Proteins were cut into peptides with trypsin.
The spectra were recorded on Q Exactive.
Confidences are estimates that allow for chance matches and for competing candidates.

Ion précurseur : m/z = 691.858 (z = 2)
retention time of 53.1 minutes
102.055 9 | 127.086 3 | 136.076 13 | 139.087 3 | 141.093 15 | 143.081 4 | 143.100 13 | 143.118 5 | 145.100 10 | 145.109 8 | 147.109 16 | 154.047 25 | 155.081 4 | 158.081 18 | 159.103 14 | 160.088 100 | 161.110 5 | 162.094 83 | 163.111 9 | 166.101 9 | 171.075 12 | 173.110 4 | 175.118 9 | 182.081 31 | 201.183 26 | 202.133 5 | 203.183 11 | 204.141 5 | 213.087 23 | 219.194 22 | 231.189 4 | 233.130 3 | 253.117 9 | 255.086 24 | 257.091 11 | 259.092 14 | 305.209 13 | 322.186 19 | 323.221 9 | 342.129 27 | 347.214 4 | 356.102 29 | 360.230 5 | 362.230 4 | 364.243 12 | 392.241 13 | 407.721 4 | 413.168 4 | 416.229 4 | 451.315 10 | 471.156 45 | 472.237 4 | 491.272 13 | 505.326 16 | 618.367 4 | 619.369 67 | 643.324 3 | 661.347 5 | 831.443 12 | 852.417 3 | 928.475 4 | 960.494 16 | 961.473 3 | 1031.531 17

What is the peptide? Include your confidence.
(+304.21)-SINPDEAVAY - 99%

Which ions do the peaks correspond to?
182.081 = y1 +Y, 253.117 = y2 +A, 392.241 = b1 +(+304.21)-S, 505.326 = b2 +I, 619.369 = b3 +N, 831.443 = b5 +PD, 960.494 = b6 +E, 1031.531 = b7 +A, 364.243 = a1, 342.129 = PDE internal, 413.168 = PDEA internal, 102.055 = Imm-E, 136.076 = Imm-Y, 305.209 = intact tag

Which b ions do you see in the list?
b1, b2, b3, b5, b6 and b7.